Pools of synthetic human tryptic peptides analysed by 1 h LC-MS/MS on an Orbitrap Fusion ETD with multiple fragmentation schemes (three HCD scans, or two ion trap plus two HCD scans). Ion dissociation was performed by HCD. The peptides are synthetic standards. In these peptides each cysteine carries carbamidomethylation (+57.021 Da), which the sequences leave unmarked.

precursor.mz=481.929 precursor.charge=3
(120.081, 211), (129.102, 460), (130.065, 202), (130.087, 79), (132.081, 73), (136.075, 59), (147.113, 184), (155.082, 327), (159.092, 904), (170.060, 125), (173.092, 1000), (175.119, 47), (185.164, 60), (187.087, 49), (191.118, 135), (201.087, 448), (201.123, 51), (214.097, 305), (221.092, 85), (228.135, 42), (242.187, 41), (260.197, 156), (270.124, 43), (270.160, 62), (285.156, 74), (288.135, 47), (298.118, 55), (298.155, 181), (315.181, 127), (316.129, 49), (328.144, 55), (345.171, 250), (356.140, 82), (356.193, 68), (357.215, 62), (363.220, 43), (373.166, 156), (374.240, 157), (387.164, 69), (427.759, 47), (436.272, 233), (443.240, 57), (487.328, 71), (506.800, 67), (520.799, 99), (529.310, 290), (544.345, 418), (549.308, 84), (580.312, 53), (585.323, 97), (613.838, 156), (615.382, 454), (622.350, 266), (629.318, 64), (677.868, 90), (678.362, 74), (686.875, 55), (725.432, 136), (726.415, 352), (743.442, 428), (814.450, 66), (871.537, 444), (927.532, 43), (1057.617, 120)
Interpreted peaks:
147.113  y1
260.197  y2
374.240  y3
487.328  y4
544.345  y5
615.382  y6
743.442  y7
871.537  y8
436.272  y8^2+
1057.617  y9
529.310  y9^2+
622.350  y10^2+
686.875  y11^2+
201.087  b2
387.164  b3
129.102  y1-H2O
130.087  y1-NH3
242.187  y2-H2O
357.215  y3-NH3
726.415  y7-NH3
427.759  y8-NH3^2+
520.799  y9-NH3^2+
613.838  y10-NH3^2+
677.868  y11-H2O^2+
678.362  y11-NH3^2+
173.092  a2
228.135  int. LN
285.156  int. GLN
288.135  int. EW-CO
298.118  int. EW-H2O
315.181  int. WK
316.129  int. EW
345.171  int. WW-CO
356.193  int. AGLN
373.166  int. WW
443.240  int. WKQ
629.318  int. WWKQ
159.092  imm. W
Candidate peptides: {"AEWWKQAGLNLK": 0.99}
PTMs: none | Elemental formula: C68H102N18O17 | Intensity explained: 75% | Bond coverage: 11 of 11 | Observed mass: 1442.765 Da | Order taken from the database: none